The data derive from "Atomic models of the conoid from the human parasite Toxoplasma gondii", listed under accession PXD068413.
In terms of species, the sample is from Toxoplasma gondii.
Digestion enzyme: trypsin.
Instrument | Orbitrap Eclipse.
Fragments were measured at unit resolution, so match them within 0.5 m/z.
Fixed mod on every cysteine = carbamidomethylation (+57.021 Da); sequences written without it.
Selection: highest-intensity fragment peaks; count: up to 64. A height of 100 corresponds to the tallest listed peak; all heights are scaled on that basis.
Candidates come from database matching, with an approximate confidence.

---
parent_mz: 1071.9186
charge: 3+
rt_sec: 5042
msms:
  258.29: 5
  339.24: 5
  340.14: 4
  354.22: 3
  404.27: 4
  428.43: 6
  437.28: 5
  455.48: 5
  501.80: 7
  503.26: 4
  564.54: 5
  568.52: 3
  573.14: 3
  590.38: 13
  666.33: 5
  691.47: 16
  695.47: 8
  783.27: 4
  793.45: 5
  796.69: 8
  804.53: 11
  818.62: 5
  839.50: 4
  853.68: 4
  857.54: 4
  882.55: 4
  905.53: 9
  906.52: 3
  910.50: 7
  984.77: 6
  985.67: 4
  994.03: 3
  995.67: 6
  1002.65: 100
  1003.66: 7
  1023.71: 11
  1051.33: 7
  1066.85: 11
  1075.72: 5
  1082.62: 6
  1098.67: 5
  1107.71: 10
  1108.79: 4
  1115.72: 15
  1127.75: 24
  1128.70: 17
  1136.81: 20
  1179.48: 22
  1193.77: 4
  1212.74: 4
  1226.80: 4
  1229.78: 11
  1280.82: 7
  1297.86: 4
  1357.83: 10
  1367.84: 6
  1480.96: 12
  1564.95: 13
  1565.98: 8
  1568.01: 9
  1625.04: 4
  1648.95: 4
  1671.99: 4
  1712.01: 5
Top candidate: SLSPLETEPGAPGAQTLPVAAVPLVASAQGEKK
Confidence: highly likely
Modifications: none; Matched intensity: 28%; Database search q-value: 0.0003; Protein match: Uncharacterized protein (TGME49_216580, A0A125YUQ2); Location: 574-606; Protein's organism: Toxoplasma gondii; Neutral mass: 3212.734 Da; Residues the ladder does not order: S1-E8, P9-A11, G13-L17, P18-A20, P23-V25, A26-G30, E31-K33
Interpreted peaks:
258.29: y2-NH3
404.27: y3
564.54: y11++
590.38: b12++
783.27: y16++
818.62: y8
857.54: b8
1066.85: y22++
1082.62: b11
1127.75: y11
1128.70: y11 iso1
1179.48: y25++ or b12
1226.80: y12
1280.82: y13-NH3
1297.86: y13
1564.95: y16
1565.98: y16 iso1